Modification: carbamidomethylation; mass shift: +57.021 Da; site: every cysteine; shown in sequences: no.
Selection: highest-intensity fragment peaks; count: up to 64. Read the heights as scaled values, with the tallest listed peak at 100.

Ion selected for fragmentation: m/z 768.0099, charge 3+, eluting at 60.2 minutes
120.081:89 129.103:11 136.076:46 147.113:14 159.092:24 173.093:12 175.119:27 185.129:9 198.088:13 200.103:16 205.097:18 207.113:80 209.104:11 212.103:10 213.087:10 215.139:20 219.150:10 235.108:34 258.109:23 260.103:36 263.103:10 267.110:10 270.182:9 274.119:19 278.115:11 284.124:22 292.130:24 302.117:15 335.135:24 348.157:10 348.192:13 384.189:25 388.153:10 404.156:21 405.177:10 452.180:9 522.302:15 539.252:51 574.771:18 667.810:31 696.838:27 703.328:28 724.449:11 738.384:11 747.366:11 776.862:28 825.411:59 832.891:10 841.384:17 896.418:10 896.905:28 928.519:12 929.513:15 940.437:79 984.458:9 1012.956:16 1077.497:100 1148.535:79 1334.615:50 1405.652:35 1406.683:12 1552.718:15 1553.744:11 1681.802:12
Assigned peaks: 120.081 = F immonium; 136.076 = Y immonium; 159.092 = W immonium; 175.119 = y1; 185.129 = internal AI; 200.103 = internal AQ; 205.097 = internal FG; 207.113 = internal YA-CO; 209.104 = internal AH; 235.108 = internal YA; 258.109 = internal QE; 260.103 = b2-H2O; 274.119 = internal FGS-H2O; 278.115 = b2; 292.130 = internal FGS; 335.135 = b3; 348.157 = internal EFA; 348.192 = internal YAI; 404.156 = b4-H2O; 405.177 = internal QEF; 522.302 = y4; 539.252 = y9²⁺; 574.771 = y10²⁺; 667.810 = y11²⁺; 703.328 = y12²⁺; 738.384 = y6; 776.862 = y13²⁺; 825.411 = y7; 841.384 = y14²⁺; 896.905 = y15-NH3²⁺; 940.437 = y8; 1012.956 = y18²⁺; 1077.497 = y9; 1148.535 = y10; 1334.615 = y11; 1405.652 = y12; 1552.718 = y13
Leading candidate: (+43.01)-SFGSAQEFAWAHDSSEYAIR (0.99)
Formula: C102H140N28O34 | Monoisotopic mass: 2301.0087 Da | Mass error: -0.3 ppm | Organism: Homo sapiens | Measured neutral mass: 2301.008 Da | Stretches of unproven order: S1-F2, S4-Q6, S15-E16, Y17-I19

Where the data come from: Organism(s): Homo sapiens. Conditions of this sample: clinical group: histologically normal; time: adult; material: monocytes; extract: basic reversed-phase peptide fractionation; method: basic reversed-phase fractionation, LTQ Orbitrap Elite; fraction: 10. Proteolysis: trypsin. Frag. method: HCD.